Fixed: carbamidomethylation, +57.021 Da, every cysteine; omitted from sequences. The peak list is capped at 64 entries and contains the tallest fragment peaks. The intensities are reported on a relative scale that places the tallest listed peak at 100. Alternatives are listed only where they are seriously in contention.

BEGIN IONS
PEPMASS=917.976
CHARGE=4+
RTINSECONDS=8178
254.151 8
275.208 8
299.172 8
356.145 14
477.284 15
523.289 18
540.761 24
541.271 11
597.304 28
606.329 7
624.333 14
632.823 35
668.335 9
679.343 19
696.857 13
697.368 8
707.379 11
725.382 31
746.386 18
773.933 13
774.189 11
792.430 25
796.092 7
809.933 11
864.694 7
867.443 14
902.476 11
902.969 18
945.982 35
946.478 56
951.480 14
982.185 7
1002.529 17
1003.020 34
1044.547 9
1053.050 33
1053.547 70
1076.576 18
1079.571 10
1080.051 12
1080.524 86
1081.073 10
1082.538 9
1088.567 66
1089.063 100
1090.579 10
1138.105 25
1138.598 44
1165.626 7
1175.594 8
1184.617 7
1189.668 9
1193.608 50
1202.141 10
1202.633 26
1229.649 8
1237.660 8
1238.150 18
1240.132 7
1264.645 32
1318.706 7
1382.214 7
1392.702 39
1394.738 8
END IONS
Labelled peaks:
275.208 y2
299.172 a3
356.145 int. PEE
523.289 b5
540.761 b10(2+)
597.304 b11(2+)
606.329 b6-H2O
624.333 b6
632.823 b12(2+)
696.857 b13(2+)
707.379 b7-H2O
725.382 b7
746.386 b14(2+)
951.480 b9
982.185 y28(3+)
1044.547 b21-H2O(2+)
1053.547 b21(2+)
1080.524 b10
1082.538 y31(3+)
1175.594 b11-H2O
1193.608 b11
1229.649 y24-H2O(2+)
1264.645 b12
1392.702 b13
Leading candidate: (pyro)-QSKPVTTPEEIAQVATISANGDKDIGNIISDAM(ox)KK
Match probability: 90%
Mods: cyclisation to pyroglutamate on the N-terminus and oxidation on M33
Bond coverage: 12 of 34
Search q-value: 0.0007
Residues the ladder does not order: Q1-P4, P8-E9, A15-G21, D22-M33

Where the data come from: The study covers Homo sapiens and Mus musculus. Digested with trypsin. Acquisition instrument: Q Exactive.